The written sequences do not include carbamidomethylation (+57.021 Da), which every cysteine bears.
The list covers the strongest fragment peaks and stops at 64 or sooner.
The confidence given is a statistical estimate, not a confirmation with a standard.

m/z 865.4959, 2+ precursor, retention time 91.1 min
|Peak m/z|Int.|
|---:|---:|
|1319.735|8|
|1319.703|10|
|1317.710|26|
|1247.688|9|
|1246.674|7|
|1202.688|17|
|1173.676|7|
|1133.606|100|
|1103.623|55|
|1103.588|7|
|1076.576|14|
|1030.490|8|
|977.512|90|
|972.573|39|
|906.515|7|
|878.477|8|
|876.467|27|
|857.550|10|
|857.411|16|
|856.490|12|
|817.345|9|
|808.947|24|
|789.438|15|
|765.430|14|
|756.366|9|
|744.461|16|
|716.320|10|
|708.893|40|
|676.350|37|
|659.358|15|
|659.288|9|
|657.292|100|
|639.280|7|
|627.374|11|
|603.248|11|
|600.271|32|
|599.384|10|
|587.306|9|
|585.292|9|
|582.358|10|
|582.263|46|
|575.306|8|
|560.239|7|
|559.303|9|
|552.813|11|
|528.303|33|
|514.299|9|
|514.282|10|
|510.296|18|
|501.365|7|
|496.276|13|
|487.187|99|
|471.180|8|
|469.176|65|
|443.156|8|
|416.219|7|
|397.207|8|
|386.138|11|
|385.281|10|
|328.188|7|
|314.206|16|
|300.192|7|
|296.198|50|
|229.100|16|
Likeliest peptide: LSLVDVMDLNELLKK - confident, 99%
Calculated monoisotopic mass: 1728.9696 Da; Precursor error: +4.4 ppm; Backbone bonds with an ion: 9 of 14; Residues the ladder does not order: N10-K15
Marked peaks: b3-H2O+ at 296.198, int SLV at 300.192, b3+ at 314.206, int LVD at 328.188, b5-H2O+ at 510.296, b5+ at 528.303, b6+ at 627.374, y11++ at 659.358, y12++ at 708.893, y6+ at 744.461, y13++ at 765.430, y14++ at 808.947, prec-H2O++ at 856.490, y7+ at 857.550, y8+ at 972.573, y9+ at 1103.623, y10+ at 1202.688, y11+ at 1317.710

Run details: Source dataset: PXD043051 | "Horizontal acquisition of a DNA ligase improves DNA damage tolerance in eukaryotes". Organism: Adineta vaga. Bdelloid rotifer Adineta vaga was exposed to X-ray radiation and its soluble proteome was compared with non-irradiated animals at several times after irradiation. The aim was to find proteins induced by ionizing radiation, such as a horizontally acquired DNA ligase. Digestion: trypsin. Tandem mass spectra were obtained on timsTOF Pro.